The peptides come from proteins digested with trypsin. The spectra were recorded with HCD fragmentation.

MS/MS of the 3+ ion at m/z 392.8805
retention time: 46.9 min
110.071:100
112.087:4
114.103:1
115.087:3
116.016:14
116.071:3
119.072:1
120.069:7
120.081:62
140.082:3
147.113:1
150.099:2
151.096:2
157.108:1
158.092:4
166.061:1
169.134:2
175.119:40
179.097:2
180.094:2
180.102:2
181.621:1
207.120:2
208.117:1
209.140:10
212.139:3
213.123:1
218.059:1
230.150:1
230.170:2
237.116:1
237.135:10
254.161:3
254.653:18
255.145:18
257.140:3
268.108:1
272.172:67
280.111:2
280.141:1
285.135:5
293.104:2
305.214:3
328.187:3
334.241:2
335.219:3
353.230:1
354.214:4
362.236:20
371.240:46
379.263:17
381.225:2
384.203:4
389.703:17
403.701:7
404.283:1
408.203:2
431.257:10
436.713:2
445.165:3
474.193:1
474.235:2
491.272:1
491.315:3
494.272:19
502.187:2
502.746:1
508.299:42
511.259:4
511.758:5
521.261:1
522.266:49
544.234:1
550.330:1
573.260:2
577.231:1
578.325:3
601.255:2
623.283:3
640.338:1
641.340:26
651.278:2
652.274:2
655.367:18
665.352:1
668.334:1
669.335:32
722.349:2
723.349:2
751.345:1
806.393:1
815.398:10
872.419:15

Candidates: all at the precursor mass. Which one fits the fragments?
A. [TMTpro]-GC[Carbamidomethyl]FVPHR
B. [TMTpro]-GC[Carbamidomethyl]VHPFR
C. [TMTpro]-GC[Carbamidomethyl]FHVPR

C

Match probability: 99%
Peak assignments:
imm(H)	110.07
imm(R-NH3)	112.09
imm(F)	120.08
y1-H2O	157.11
y1-NH3	158.09
y1	175.12
HV-CO internal	209.14
HV internal	237.14
y2-H2O	254.16
y4 2+	254.65
y2-NH3	255.15
FH-CO internal	257.14
y2	272.17
FH internal	285.14
intact tag	305.21
y5 2+	328.19
a1	334.24
y3-H2O	353.23
y3-NH3	354.21
b1	362.24
y3	371.24
FHV internal	384.20
b4 2+	403.70
y6 2+	408.20
C[Carbamidomethyl]FH internal	445.17
y4-NH3	491.27
a2	494.27
y4	508.30
b2	522.27
C[Carbamidomethyl]FHV internal	544.23
a3	641.34
y5	655.37
b3	669.34
b4	806.39
y6	815.40